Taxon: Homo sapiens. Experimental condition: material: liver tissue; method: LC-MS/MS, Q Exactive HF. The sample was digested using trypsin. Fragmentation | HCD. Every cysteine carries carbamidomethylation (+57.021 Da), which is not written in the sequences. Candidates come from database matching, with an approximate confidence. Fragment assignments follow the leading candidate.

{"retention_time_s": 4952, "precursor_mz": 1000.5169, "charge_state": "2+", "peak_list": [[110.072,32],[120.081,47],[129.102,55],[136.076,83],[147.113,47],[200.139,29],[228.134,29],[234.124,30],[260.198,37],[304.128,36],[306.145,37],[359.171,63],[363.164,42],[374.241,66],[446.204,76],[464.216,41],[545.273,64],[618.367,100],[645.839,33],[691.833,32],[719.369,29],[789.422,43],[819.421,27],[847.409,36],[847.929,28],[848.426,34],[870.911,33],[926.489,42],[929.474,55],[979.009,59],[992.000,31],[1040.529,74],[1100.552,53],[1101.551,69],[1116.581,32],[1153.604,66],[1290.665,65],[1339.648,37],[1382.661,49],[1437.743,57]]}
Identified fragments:
y1 +K 147.113
y2 +L 260.198
y3 +N 374.241
y5 +PF 618.367
y7 +GN 789.422
y8 +H 926.489
y9 +N 1040.529
y10 +I 1153.604
y11 +H 1290.665
y11^2 645.839
y12 +F 1437.743
y12^2 719.369
y14^2 +TV 819.421
y15^2 +G 847.929
y16^2 +Y 929.474
b2 +[+43.0058]-VY 306.145
b3 +G 363.164
b4 +T 464.216
b7 +VFH 847.409
b12 1382.661
b12^2 691.833
b15^2 +PFN 870.911
y1-H2O 129.102
b4-H2O 446.204
b5-H2O 545.273
parent-NH3^2 992.000
internal-IN-CO 200.139
internal-IN 228.134
internal-NPF 359.171
imm H 110.072
imm F 120.081
imm Y 136.076
y15^2+i 848.426
Top candidate: [+43.0058]-VYGTVFHINHGNPFNLK
Posterior probability: 90%
Molecular formula: C93H134N26O24
Mass error: +6.4 ppm